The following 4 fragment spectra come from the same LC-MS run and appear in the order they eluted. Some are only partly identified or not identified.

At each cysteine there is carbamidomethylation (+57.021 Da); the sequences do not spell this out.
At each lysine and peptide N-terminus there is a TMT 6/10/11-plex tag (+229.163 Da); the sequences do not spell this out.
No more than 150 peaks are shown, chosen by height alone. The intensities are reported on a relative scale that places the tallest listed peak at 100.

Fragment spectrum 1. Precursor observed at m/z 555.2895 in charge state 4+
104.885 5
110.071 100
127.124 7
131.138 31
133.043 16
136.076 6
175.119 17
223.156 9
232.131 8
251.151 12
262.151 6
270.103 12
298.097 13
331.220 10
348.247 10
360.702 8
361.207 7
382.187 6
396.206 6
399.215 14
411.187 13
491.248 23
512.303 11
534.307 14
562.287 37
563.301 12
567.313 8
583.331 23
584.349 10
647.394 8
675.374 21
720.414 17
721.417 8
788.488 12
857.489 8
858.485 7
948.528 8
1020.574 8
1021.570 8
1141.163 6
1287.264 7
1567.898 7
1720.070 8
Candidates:
1. TCAILCHIYHHALHSR (confidence 0.99)
PTMs: only the fixed ones
Molecular formula: C94[13C]4H153N30[15N]O24S2
Organism: Mus musculus
Ion assignments:
- y1, 175.119
- y2, 262.151
- y3, 399.215
- y4, 512.303
- y5, 583.331
- y6, 720.414
- y6²⁺, 360.702
- y7, 857.489
- y9²⁺, 567.313
- b1, 331.220
- b2, 491.248
- b3, 562.287
- b4, 675.374
- b5, 788.488
- b6, 948.528
- y3-NH3, 382.187
- a3, 534.307
- int HI-CO, 223.156
- int HI, 251.151
- int CH-CO, 270.103
- int CH, 298.097
- int LCH, 411.187
- imm H, 110.071
- imm C(cam), 133.043
- imm Y, 136.076
- tag reporter, 127.124
- tag reporter, 131.138
- y6²⁺ 13C, 361.207
- y6 13C, 721.417
- y7 13C, 858.485

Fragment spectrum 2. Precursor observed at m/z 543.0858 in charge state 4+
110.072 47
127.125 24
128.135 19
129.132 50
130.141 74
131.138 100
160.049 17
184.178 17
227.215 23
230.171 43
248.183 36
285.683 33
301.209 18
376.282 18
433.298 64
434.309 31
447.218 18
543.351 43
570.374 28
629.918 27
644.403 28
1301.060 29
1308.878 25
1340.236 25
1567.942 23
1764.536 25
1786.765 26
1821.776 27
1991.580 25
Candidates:
1. AIETLSGKVELHGK (confidence 0.90)
PTMs: only the fixed ones
Molecular formula: C89[13C]12H172N21[15N]3O27
Organism: Mus musculus
Ion assignments:
- y1, 376.282
- y2, 433.298
- y3, 570.374
- y3²⁺, 285.683
- b1, 301.209
- b4, 644.403
- b8²⁺, 629.918
- imm H, 110.072
- whole tag, 230.171
- tag reporter, 127.125
- tag reporter, 128.135
- tag reporter, 129.132
- tag reporter, 130.141
- tag reporter, 131.138

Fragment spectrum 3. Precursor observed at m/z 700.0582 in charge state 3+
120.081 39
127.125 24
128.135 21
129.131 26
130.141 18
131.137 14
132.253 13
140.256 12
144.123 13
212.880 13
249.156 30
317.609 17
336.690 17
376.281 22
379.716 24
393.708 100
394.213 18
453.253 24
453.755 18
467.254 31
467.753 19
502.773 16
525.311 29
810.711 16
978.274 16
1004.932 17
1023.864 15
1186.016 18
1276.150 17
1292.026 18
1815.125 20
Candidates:
1. GTHFNFAIVFMDLK (confidence 0.90)
PTMs: only the fixed ones
Molecular formula: C94[13C]8H154N20[15N]2O23S
Ion assignments:
- y1, 376.281
- b3, 525.311
- b4²⁺, 336.690
- b5²⁺, 393.708
- b6²⁺, 467.254
- b7²⁺, 502.773
- imm F, 120.081
- tag reporter, 127.125
- tag reporter, 128.135
- tag reporter, 129.131
- tag reporter, 130.141
- tag reporter, 131.137
- b5²⁺ 13C, 394.213
- b6²⁺ 13C, 467.753

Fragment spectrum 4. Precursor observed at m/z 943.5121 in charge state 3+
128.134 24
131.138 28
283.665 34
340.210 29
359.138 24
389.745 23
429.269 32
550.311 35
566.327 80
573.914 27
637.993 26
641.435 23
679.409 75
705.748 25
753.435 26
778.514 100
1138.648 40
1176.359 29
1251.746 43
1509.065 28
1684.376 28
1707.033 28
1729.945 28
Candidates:
1. AQHIVPCTISQLLSATLTDEVFR (confidence 0.60)
Ion assignments:
- b2, 429.269
- b3, 566.327
- b3²⁺, 283.665
- b4, 679.409
- b4²⁺, 340.210
- b5²⁺, 389.745
- int PCT, 359.138
- tag reporter, 128.134
- tag reporter, 131.138

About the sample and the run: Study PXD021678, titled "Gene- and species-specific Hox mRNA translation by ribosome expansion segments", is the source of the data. Taxonomy: Mus musculus. 4xS1m aptamer RNA affinity pulldown from cryomilled lysates, RNase A elution, reduction/alkylation, trypsin digestion, C18 desalting, TMT 6plex labelling; nano-UPLC C18 180 min gradient, Orbitrap Elite data-dependent top-15 HCD. Conditions of this sample: strain: FVB; material: embryo lysate; time: embryonic day 11.5; extract: 4xS1m aptamer RNA pulldown, RNase A eluate. Protease: trypsin. MS instrument: LTQ Orbitrap Elite | fragmentation: HCD.